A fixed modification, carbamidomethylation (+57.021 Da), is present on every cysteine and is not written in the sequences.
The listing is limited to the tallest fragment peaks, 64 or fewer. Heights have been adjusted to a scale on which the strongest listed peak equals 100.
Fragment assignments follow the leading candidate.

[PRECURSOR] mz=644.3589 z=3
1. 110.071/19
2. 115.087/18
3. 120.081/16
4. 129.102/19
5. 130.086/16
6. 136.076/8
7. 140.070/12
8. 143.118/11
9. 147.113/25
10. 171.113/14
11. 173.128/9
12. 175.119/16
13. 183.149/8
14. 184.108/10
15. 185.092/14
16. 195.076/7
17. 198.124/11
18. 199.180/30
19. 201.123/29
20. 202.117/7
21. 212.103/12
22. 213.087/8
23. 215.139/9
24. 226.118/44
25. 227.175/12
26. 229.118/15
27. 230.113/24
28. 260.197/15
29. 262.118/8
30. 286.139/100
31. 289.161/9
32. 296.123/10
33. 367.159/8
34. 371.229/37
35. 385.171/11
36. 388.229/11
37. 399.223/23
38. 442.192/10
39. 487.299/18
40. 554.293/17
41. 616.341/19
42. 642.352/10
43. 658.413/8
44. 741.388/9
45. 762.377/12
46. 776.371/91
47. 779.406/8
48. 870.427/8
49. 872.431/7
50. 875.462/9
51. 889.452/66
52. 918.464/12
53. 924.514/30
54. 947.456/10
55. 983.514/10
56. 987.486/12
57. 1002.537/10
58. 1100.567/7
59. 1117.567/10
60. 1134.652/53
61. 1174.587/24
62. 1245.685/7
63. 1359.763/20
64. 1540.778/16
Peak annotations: 110.07 = imm. H, 129.10 = y1-H2O, 130.09 = y1-NH3, 147.11 = y1, 202.12 = a2, 212.10 = b2-H2O, 213.09 = b2-NH3, 230.11 = b2, 260.20 = y2, 286.14 = internal GID, 385.17 = b4-NH3, 399.22 = internal GIDI, 442.19 = b5-NH3, 554.29 = b6-H2O, 658.41 = y6, 779.41 = b8-H2O, 924.51 = y8, 1134.65 = y10, 1245.69 = y11-NH3, 1359.76 = y12, 1540.78 = b15-H2O
Proposed peptides:
1. QTTAGLPQPIHEGIDILK 90%
Modified residues: none
Elemental formula: C86H143N23O27
Calculated monoisotopic mass: 1930.0524 Da
Mass error: +1.3 ppm
Explained intensity: 38%
Backbone bonds with an ion: 7 of 17
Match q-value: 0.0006
Measured neutral mass: 1930.055 Da
Order not fixed by the main ion series: Q1-T2, T3-L6, P7-Q8, P9-I10, H11-E12, G13-I16

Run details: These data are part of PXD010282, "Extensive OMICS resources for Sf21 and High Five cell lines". Species listed for the study: Spodoptera frugiperda and Trichoplusia ni. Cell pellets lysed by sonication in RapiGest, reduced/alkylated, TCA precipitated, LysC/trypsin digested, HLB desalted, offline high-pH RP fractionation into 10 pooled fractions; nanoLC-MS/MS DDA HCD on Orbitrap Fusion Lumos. The sample: strain: Sf21; material: cells; extract: tryptic peptides, high pH reversed-phase prefractionated; method: MaxQuant Andromeda peak list, HCD FTMS. Cleaved with trypsin. Where isotope peaks gave a fragment's charge, it was converted to its singly charged m/z.